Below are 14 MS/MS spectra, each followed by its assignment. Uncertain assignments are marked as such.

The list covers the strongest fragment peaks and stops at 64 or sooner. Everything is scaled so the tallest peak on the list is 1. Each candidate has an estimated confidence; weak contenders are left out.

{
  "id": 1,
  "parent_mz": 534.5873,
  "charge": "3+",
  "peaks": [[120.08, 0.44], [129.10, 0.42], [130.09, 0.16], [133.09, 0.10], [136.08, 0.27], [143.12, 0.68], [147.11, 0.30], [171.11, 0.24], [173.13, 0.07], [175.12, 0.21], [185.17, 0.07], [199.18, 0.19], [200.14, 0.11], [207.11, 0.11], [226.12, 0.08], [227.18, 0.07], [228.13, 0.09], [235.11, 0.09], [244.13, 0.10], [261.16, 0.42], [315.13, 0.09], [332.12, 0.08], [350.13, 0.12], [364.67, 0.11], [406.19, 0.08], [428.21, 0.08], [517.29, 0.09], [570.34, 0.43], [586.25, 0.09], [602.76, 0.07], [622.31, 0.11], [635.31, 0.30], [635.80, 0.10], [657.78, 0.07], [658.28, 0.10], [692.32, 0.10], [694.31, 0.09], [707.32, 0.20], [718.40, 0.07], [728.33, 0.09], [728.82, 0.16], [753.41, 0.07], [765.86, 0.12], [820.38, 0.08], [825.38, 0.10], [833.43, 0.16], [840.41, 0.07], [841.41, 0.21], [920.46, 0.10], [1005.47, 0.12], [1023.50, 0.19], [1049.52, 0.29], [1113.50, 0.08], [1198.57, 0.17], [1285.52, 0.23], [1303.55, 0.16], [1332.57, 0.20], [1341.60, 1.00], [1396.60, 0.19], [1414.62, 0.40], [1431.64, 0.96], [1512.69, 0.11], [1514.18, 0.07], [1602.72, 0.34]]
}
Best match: AVVQVFEGTSGIDNK and a calcium ion in place of two protons (+37.947 Da), position not fixed by the fragments
Match confidence: 90%
Peaks accounted for:
mz,ion
147.11,y1 +K
261.16,y2 +N
602.76,y11 2+
1332.57,y12 +Q
1431.64,y13 +V
765.86,y14 2+ +V
171.11,b2 +AV
1113.50,b11
1341.60,b13 +ID
129.10,y1-H2O
130.09,y1-NH3
244.13,y2-NH3
657.78,y12-H2O 2+
658.28,y12-NH3 2+
1414.62,y13-NH3
707.32,y13-H2O 2+
1512.69,y14-H2O
143.12,a2
200.14,internal VQ-CO
228.13,internal VQ
120.08,F immonium

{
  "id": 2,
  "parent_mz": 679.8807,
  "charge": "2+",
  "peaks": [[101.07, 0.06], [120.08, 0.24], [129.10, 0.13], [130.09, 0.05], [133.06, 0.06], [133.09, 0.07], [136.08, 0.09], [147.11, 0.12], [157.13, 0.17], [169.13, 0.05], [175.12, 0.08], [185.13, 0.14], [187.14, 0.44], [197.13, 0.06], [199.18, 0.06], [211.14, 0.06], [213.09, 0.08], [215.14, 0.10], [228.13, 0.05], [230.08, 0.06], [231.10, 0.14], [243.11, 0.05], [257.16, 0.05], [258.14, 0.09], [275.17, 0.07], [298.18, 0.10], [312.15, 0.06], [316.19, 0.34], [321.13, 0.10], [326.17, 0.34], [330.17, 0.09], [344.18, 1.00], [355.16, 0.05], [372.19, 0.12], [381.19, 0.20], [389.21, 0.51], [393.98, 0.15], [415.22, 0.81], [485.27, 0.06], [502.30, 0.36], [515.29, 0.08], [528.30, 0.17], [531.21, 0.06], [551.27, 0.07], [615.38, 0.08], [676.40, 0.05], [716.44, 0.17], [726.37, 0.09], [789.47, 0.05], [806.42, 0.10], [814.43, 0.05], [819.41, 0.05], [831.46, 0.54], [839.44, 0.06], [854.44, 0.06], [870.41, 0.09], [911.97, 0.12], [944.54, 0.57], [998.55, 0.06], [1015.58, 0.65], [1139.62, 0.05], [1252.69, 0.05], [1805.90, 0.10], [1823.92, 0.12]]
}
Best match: (fo)-TTIAIDTILNQK
Match confidence: 85%
Precursor mass error: +1.1 ppm
Matched intensity: 77%
Peaks accounted for:
mz,ion
147.11,y1 +K
275.17,y2 +Q
389.21,y3 +N
502.30,y4 +L
615.38,y5 +I
716.44,y6 +T
831.46,y7 +D
944.54,y8 +I
1015.58,y9 +A
231.10,b2 +(fo)-TT
344.18,b3 +I
415.22,b4 +A
528.30,b5 +I
129.10,y1-H2O
130.09,y1-NH3
257.16,y2-H2O
258.14,y2-NH3
372.19,y3-NH3
485.27,y4-NH3
814.43,y7-NH3
998.55,y9-NH3
213.09,b2-H2O
326.17,b3-H2O
726.37,b7-H2O
839.44,b8-H2O
316.19,a3
157.13,internal IA-CO
185.13,internal IA
187.14,internal TI-CO
197.13,internal TI-H2O
215.14,internal TI
228.13,internal LN
243.11,internal NQ
312.15,internal IDT-H2O
330.17,internal IDT
101.07,Q immonium

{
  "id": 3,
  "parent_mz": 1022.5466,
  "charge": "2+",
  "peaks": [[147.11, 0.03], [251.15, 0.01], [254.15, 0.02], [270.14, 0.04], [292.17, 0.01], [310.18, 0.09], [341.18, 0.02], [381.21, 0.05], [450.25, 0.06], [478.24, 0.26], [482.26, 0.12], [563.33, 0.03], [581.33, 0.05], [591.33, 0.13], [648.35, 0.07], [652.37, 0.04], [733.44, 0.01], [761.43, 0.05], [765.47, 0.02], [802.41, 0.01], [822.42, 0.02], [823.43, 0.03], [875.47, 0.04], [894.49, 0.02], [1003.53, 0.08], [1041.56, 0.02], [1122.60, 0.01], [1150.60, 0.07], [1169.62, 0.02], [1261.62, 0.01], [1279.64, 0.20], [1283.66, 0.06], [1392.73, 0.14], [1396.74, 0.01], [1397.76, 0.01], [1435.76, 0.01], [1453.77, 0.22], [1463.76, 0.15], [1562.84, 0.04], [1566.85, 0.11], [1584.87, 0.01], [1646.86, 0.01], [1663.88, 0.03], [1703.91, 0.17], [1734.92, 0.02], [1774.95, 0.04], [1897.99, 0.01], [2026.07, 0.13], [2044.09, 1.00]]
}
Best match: (fo)-LGAAHLGLNQFELAVTAYK
Match confidence: 80%
Peaks accounted for:
mz,ion
147.11,y1 +K
310.18,y2 +Y
381.21,y3 +A
482.26,y4 +T
581.33,y5 +V
652.37,y6 +A
894.49,y8 +EL
1041.56,y9 +F
1169.62,y10 +Q
1283.66,y11 +N
1396.74,y12 +L
1453.77,y13 +G
1566.85,y14 +L
1703.91,y15 +H
1774.95,y16 +A
270.14,b3 +(fo)-LGA
341.18,b4 +A
478.24,b5 +H
591.33,b6 +L
648.35,b7 +G
761.43,b8 +L
875.47,b9 +N
1003.53,b10 +Q
1150.60,b11 +F
1279.64,b12 +E
1392.73,b13 +L
1463.76,b14 +A
1562.84,b15 +V
1663.88,b16 +T
1734.92,b17 +A
1897.99,b18 +Y
292.17,y2-H2O
1435.76,y13-H2O
1261.62,b12-H2O
1646.86,b16-NH3
450.25,a5
563.33,a6
733.44,a8
2044.09,precursor
251.15,internal HL

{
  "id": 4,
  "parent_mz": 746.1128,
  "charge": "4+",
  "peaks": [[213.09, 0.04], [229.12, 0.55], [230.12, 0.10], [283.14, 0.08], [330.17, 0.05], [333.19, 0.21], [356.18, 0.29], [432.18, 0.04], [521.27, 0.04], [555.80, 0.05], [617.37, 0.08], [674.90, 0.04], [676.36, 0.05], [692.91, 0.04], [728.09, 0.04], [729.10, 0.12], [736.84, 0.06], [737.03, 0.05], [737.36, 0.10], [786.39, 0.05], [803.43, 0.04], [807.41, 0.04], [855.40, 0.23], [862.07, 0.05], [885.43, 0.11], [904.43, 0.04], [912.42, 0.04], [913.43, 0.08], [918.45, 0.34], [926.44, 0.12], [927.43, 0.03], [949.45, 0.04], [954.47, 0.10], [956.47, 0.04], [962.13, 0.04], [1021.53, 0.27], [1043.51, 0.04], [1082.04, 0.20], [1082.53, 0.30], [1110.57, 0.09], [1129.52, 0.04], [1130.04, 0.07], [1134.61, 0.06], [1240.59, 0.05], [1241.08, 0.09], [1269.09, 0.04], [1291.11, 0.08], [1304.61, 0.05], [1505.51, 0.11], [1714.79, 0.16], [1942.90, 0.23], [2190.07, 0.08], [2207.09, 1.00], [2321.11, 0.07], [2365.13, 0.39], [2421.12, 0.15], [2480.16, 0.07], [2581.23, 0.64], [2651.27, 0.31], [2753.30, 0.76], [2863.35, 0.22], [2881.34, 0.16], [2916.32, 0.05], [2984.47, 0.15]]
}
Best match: unknown

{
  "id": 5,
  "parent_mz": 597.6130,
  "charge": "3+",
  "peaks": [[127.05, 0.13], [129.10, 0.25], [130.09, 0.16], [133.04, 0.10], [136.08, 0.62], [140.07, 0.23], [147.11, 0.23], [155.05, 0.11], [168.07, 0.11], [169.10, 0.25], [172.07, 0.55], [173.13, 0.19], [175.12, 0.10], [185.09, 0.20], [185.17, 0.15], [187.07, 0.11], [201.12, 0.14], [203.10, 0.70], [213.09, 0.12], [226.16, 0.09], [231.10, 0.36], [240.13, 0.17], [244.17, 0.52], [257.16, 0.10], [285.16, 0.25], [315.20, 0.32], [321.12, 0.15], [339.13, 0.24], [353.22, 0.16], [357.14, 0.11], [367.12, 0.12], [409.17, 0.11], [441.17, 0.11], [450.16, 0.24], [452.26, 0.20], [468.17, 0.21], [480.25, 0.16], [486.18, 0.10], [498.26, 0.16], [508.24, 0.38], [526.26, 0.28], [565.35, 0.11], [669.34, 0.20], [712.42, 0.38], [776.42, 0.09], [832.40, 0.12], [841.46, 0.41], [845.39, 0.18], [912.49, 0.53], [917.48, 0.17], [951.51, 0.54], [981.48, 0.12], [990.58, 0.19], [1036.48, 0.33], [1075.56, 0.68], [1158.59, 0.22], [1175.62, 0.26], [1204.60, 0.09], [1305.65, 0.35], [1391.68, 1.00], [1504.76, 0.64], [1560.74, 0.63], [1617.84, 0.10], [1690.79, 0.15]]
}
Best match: TED(-h2o)GTTEYAEFLHAPK
Match confidence: 85%
Precursor mass error: +0.7 ppm
Matched intensity: 48%
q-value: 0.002
Protein: Phragmoplastin DRP1C (DRP1C, Q8LF21)
Taxon: Arabidopsis thaliana
Peaks accounted for:
mz,ion
147.11,y1 +K
244.17,y2 +P
315.20,y3 +A
452.26,y4 +H
565.35,y5 +L
712.42,y6 +F
841.46,y7 +E
912.49,y8 +A
1075.56,y9 +Y
1204.60,y10 +E
1305.65,y11 +T
1560.74,y14 +D(-h2o)GT
845.39,y15 2+ +E
231.10,b2 +TE
486.18,b5 +D(-h2o)GT
129.10,y1-H2O
130.09,y1-NH3
226.16,y2-H2O
213.09,b2-H2O
367.12,b4-H2O
468.17,b5-H2O
203.10,a2
127.05,internal D(-h2o)G-CO
155.05,internal D(-h2o)G
169.10,internal AP
357.14,internal D(-h2o)GTT
136.08,Y immonium

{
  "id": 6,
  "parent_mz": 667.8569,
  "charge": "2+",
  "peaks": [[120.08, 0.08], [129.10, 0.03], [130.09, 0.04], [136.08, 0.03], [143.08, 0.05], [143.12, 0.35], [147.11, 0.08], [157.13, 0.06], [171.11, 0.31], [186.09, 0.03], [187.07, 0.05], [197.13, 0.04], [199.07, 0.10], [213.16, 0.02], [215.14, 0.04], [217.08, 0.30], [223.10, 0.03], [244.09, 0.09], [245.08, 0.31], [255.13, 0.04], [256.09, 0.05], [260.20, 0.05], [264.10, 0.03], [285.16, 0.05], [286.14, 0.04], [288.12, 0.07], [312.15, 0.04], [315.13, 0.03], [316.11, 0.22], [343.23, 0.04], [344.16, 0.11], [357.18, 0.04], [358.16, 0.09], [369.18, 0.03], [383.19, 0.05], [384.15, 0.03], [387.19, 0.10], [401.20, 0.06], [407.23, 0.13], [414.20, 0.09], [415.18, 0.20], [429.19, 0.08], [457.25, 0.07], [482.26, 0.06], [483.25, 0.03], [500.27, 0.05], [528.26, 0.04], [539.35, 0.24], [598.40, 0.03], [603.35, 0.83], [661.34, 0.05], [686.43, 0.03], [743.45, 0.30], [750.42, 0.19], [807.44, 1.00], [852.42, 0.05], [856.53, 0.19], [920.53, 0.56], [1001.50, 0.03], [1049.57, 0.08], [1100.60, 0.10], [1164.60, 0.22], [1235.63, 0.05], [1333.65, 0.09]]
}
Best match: VAN(deam)EIGFPVM(ox)IK
Match confidence: 99%
Precursor mass error: +3.0 ppm
Matched intensity: 82%
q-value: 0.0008
Peaks accounted for:
mz,ion
147.11,y1 +K
260.20,y2 +I
407.23,y3 +M(ox)
603.35,y5 +PV
750.42,y6 +F
807.44,y7 +G
920.53,y8 +I
1049.57,y9 +E
1164.60,y10 +N(deam)
1235.63,y11 +A
171.11,b2 +VA
286.14,b3 +N(deam)
415.18,b4 +E
528.26,b5 +I
129.10,y1-H2O
130.09,y1-NH3
343.23,y3-CH4SO
539.35,y5-CH4SO
686.43,y6-CH4SO
743.45,y7-CH4SO
856.53,y8-CH4SO
1100.60,y10-CH4SO
143.12,a2
387.19,a4
500.27,a5
187.07,internal AN(deam)
197.13,internal PV
217.08,internal N(deam)E-CO
245.08,internal N(deam)E
316.11,internal AN(deam)E
344.16,internal PVM(ox)
358.16,internal N(deam)EI
457.25,internal PVM(ox)I
120.08,F immonium

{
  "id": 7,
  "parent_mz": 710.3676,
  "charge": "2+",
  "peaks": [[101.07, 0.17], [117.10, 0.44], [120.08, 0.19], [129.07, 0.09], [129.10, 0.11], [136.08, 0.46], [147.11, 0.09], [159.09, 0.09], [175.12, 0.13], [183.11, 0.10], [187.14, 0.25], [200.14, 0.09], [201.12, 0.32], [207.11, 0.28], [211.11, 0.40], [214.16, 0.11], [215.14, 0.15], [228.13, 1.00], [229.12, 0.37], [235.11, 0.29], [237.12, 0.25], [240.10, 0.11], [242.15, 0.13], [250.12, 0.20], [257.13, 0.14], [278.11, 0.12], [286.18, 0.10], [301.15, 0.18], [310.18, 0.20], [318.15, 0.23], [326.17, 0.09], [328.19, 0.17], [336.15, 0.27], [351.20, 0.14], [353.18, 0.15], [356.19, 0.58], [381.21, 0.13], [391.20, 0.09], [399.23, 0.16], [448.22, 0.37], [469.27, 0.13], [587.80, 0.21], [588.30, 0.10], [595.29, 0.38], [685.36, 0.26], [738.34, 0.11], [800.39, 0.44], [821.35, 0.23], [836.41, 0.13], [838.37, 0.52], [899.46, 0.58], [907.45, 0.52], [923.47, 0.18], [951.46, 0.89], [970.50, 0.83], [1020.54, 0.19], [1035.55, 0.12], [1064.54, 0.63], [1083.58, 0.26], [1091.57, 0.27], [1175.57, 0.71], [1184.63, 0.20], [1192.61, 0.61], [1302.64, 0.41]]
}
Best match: VQQLLQDFFN(-nh3)GK
Match confidence: 70%
Peaks accounted for:
mz,ion
147.11,y1 +K
301.15,y3 +N(-nh3)G
448.22,y4 +F
595.29,y5 +F
838.37,y7 +QD
951.46,y8 +L
1064.54,y9 +L
1192.61,y10 +Q
228.13,b2 +VQ
356.19,b3 +Q
469.27,b4 +L
129.10,y1-H2O
821.35,y7-NH3
1175.57,y10-NH3
587.80,y10-H2O 2+
588.30,y10-NH3 2+
1302.64,y11-H2O
211.11,b2-NH3
200.14,a2
214.16,internal QL-CO
242.15,internal QL
257.13,internal QQ
101.07,Q immonium
120.08,F immonium

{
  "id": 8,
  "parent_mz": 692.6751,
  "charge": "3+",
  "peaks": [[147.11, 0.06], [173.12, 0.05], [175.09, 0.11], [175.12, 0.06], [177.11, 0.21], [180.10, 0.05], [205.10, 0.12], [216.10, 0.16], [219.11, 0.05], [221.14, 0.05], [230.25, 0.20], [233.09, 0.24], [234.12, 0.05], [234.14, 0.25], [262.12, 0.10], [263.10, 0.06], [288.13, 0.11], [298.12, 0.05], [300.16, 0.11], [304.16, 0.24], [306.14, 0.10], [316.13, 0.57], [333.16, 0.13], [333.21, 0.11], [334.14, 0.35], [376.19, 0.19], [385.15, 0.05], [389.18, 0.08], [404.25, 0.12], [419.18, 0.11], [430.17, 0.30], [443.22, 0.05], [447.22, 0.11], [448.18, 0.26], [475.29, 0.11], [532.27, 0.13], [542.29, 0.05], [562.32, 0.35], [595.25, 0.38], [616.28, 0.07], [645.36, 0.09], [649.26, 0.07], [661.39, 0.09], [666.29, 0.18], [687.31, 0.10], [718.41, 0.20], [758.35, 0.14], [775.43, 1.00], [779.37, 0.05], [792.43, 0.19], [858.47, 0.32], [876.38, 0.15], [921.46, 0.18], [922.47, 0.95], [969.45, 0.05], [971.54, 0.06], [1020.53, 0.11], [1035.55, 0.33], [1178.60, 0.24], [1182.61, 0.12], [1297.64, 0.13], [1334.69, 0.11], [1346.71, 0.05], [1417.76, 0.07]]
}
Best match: (fo)-GFTNFALDFLM(ox)GGVSAAVSK
Match confidence: 90%
Precursor mass error: +0.0 ppm
Matched intensity: 71%
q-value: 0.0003
Peaks accounted for:
mz,ion
147.11,y1 +K
234.14,y2 +S
333.21,y3 +V
404.25,y4 +A
475.29,y5 +A
562.32,y6 +S
718.41,y8 +GV
775.43,y9 +G
922.47,y10 +M(ox)
1035.55,y11 +L
1182.61,y12 +F
1297.64,y13 +D
233.09,b2 +(fo)-GF
334.14,b3 +T
448.18,b4 +N
595.25,b5 +F
666.29,b6 +A
779.37,b7 +L
858.47,y10-CH4SO
971.54,y11-CH4SO
1417.76,y15-CH4SO
316.13,b3-H2O
430.17,b4-H2O
649.26,b6-NH3
205.10,a2
306.14,a3
216.10,internal TN
219.11,internal FA
234.12,internal NF-CO
262.12,internal NF
263.10,internal DF
300.16,internal ALD
333.16,internal NFA
376.19,internal LDF
447.22,internal FALD

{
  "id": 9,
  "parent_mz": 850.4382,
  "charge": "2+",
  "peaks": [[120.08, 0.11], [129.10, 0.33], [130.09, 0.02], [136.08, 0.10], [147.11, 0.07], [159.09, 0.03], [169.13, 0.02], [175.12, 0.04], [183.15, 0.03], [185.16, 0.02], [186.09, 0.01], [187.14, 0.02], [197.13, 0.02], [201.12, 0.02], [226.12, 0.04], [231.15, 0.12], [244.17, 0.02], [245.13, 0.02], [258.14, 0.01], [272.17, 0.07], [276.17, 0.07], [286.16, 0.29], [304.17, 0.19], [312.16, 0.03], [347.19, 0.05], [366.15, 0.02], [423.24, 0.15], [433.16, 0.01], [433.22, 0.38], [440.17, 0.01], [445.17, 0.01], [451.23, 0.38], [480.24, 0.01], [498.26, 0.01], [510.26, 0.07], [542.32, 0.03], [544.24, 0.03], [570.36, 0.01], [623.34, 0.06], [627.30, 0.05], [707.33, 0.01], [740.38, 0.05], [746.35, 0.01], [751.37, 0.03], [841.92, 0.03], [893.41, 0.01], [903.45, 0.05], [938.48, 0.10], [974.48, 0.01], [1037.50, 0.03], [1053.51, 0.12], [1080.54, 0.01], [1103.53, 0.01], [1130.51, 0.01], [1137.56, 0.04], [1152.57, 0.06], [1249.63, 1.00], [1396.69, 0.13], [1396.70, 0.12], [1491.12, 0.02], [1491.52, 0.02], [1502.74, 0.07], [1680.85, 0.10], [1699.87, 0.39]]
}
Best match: (fo)-FKFPVDSVELYAEK
Match confidence: 80%
Lower-ranked matches: FK(fo)FPVDSVELYAEK, 5%
The peaks do not settle the modification site.
Peaks accounted for for the first candidate:
mz,ion
147.11,y1 +K
347.19,y3 +AE
510.26,y4 +Y
623.34,y5 +L
938.48,y8 +SVE
1053.51,y9 +D
1152.57,y10 +V
1249.63,y11 +P
1396.70,y12 +F
304.17,b2 +(fo)-FK
451.23,b3 +F
129.10,y1-H2O
130.09,y1-NH3
258.14,y2-H2O
286.16,b2-H2O
433.22,b3-H2O
276.17,a2
423.24,a3
841.92,precursor-NH3 2+
169.13,internal PV-CO
197.13,internal PV
245.13,internal FP
312.16,internal PVD
498.26,internal PVDSV
627.30,internal PVDSVE
120.08,F immonium
136.08,Y immonium

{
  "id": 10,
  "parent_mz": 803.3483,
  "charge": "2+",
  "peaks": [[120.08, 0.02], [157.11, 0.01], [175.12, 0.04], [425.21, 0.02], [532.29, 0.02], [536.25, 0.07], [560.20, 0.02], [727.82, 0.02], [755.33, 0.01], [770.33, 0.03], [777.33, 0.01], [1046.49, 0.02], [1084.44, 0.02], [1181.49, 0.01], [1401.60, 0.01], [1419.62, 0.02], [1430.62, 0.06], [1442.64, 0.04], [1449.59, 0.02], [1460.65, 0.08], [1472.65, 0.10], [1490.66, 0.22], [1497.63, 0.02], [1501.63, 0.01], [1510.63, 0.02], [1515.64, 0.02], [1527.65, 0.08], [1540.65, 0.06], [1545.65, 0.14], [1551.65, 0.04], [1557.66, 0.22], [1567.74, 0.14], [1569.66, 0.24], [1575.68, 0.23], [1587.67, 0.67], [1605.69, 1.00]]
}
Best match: DAFLGSFLYEYSR with a calcium ion in place of two protons (+37.947 Da); the site is not settled
Match confidence: 30%
Peaks accounted for:
mz,ion
175.12,y1 +R
425.21,y3 +YS
1419.62,y11
1490.66,y12 +A
1181.49,b10
157.11,y1-H2O
1084.44,y8-H2O
1472.65,y12-H2O
1605.69,precursor
120.08,F immonium

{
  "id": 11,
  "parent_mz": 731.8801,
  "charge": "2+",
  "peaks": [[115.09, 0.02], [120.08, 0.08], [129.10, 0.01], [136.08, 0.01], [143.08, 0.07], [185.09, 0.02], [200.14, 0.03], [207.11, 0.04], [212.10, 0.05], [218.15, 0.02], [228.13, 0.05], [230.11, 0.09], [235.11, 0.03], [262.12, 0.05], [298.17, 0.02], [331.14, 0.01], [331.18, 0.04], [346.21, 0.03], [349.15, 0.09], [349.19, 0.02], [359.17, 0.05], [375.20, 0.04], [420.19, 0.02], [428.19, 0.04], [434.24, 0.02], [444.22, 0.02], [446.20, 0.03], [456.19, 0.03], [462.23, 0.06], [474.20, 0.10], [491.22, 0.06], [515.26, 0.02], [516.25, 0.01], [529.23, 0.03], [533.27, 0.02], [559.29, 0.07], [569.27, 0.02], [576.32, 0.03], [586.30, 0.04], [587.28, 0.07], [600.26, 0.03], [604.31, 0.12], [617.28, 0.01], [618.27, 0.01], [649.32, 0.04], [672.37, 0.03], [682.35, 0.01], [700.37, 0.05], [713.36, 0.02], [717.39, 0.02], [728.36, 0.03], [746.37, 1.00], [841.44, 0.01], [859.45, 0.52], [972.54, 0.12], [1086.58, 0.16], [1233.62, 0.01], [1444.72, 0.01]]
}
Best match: AASFNIIPS(fo)STGAAK
Match confidence: 35%
Lower-ranked matches: AASFNIIPSS(fo)TGAAK, 35%; AASFNIIPSST(fo)GAAK, 20%
The peaks do not settle the modification site.
Peaks accounted for for the first candidate:
mz,ion
218.15,y2 +AK
346.21,y4 +GA
649.32,y7 +S(fo)ST
746.37,y8 +P
859.45,y9 +I
972.54,y10 +I
1086.58,y11 +N
143.08,b2 +AA
230.11,b3 +S
491.22,b5 +FN
604.31,b6 +I
717.39,b7 +I
129.10,y1-H2O
200.14,y2-H2O
728.36,y8-H2O
841.44,y9-H2O
212.10,b3-H2O
359.17,b4-H2O
474.20,b5-NH3
586.30,b6-H2O
587.28,b6-NH3
700.37,b7-NH3
115.09,a2
576.32,a6
207.11,internal SF-CO
228.13,internal NI
235.11,internal SF
262.12,internal FN
375.20,internal FNI
420.19,internal ASFN
462.23,internal SFNI
529.23,internal PS(fo)STGA
120.08,F immonium

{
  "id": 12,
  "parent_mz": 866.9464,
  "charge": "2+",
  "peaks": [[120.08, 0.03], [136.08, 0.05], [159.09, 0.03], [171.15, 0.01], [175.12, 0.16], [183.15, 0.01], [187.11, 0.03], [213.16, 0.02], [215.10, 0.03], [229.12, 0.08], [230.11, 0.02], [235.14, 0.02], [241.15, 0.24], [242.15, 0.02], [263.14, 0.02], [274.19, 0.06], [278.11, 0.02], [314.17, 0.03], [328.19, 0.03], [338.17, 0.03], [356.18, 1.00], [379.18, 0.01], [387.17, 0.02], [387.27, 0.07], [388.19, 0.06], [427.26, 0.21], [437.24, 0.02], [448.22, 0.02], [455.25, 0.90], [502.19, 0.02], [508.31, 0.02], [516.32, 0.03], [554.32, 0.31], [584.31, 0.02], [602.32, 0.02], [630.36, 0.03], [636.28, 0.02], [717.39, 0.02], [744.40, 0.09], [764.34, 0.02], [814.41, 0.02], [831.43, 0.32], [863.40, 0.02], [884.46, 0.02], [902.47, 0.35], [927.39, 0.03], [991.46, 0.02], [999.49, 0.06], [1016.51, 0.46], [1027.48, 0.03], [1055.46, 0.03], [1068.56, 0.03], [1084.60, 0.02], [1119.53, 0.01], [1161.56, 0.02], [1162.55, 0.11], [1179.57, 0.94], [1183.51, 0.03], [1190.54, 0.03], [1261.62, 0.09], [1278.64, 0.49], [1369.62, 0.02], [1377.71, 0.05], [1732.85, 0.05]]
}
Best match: (fo)-VLDVVYNASNNELVR
Match confidence: 90%
Precursor mass error: -0.5 ppm
Matched intensity: 90%
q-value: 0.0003
Protein: Small ribosomal subunit protein eS8z (RPS8A, Q93VG5)
Taxon: Arabidopsis thaliana
Peaks accounted for:
mz,ion
175.12,y1 +R
274.19,y2 +V
387.27,y3 +L
516.32,y4 +E
630.36,y5 +N
744.40,y6 +N
1016.51,y9 +NAS
1179.57,y10 +Y
1278.64,y11 +V
1377.71,y12 +V
241.15,b2 +(fo)-VL
356.18,b3 +D
455.25,b4 +V
554.32,b5 +V
831.43,b7 +YN
902.47,b8 +A
999.49,y9-NH3
1161.56,y10-H2O
1162.55,y10-NH3
1261.62,y11-NH3
338.17,b3-H2O
437.24,b4-H2O
884.46,b8-H2O
213.16,a2
328.19,a3
427.26,a4
187.11,internal DV-CO
215.10,internal DV
229.12,internal LD
235.14,internal VY-CO
263.14,internal VY
278.11,internal YN
314.17,internal DVV
448.22,internal VYNA
136.08,Y immonium

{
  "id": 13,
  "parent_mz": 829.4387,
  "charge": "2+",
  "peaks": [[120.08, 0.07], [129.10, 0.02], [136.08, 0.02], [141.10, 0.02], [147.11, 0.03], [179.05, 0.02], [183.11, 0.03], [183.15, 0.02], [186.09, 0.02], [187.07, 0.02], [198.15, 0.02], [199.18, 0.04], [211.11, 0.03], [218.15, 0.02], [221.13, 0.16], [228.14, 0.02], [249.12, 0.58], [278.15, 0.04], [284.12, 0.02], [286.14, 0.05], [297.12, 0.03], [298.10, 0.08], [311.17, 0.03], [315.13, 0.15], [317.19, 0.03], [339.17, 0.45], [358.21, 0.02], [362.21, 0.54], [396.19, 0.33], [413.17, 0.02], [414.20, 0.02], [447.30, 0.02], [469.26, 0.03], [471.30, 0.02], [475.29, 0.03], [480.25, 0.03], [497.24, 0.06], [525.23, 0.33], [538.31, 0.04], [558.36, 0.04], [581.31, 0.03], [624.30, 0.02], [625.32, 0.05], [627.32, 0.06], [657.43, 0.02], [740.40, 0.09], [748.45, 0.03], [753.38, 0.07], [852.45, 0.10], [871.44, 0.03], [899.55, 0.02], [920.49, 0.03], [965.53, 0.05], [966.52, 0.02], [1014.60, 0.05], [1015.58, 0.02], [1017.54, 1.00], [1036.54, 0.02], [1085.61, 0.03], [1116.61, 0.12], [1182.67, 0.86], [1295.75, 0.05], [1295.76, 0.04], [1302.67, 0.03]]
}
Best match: QVQGEVPGS(fo)PIFIMK
Match confidence: 85%
Precursor mass error: +5.0 ppm
Matched intensity: 47%
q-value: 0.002
Peaks accounted for:
mz,ion
147.11,y1 +K
278.15,y2 +M
538.31,y4 +FI
748.45,y6 +PI
920.49,y8 +GS(fo)
1017.54,y9 +P
1116.61,y10 +V
1302.67,y12 +GE
228.14,b2 +QV
129.10,y1-H2O
211.11,b2-NH3
339.17,b3-NH3
396.19,b4-NH3
525.23,b5-NH3
624.30,b6-NH3
186.09,internal QG
187.07,internal GE
286.14,internal GEV
297.12,internal QGE-H2O
315.13,internal QGE
358.21,internal PIF
414.20,internal VQGE
471.30,internal PIFI
480.25,internal PGS(fo)PI
627.32,internal PGS(fo)PIF
120.08,F immonium

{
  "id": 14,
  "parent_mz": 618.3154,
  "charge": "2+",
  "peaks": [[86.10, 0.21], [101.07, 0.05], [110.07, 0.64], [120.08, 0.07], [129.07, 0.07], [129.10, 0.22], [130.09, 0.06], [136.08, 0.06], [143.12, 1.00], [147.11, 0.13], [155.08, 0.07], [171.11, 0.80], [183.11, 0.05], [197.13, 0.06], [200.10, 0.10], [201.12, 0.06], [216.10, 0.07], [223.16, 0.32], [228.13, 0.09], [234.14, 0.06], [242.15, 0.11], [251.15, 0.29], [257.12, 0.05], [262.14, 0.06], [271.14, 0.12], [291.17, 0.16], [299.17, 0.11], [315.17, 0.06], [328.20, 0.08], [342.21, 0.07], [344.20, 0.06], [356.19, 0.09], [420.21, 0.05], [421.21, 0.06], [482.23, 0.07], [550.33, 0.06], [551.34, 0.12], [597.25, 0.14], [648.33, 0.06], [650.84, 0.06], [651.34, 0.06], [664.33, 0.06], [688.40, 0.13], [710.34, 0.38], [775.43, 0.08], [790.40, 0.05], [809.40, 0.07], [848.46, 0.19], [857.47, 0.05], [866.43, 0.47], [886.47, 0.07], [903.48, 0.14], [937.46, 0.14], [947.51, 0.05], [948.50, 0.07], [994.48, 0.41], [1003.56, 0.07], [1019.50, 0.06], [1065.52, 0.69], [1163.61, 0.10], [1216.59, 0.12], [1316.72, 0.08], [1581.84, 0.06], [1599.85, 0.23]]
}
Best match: AVAGAGVLS(fo)GYDK
Match confidence: 90%
Precursor mass error: -2.5 ppm
Matched intensity: 56%
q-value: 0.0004
Protein: ADP,ATP carrier protein 1, mitochondrial (AAC1, P31167)
Taxon: Arabidopsis thaliana
Peaks accounted for:
mz,ion
147.11,y1 +K
262.14,y2 +D
482.23,y4 +GY
597.25,y5 +S(fo)
710.34,y6 +L
809.40,y7 +V
866.43,y8 +G
937.46,y9 +A
994.48,y10 +G
1065.52,y11 +A
171.11,b2 +AV
242.15,b3 +A
299.17,b4 +G
129.10,y1-H2O
130.09,y1-NH3
143.12,a2
101.07,internal AG-CO
129.07,internal AG
200.10,internal AGA
228.13,internal VAG
257.12,internal AGAG
86.10,L/I immonium
136.08,Y immonium

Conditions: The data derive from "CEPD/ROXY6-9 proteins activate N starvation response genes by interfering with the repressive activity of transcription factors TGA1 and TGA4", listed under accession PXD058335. Source species: Arabidopsis thaliana. Protein cleavage by trypsin. The instrument was Q Exactive HF. Fragment peaks have been charge-reduced to 1+ wherever their charge could be determined.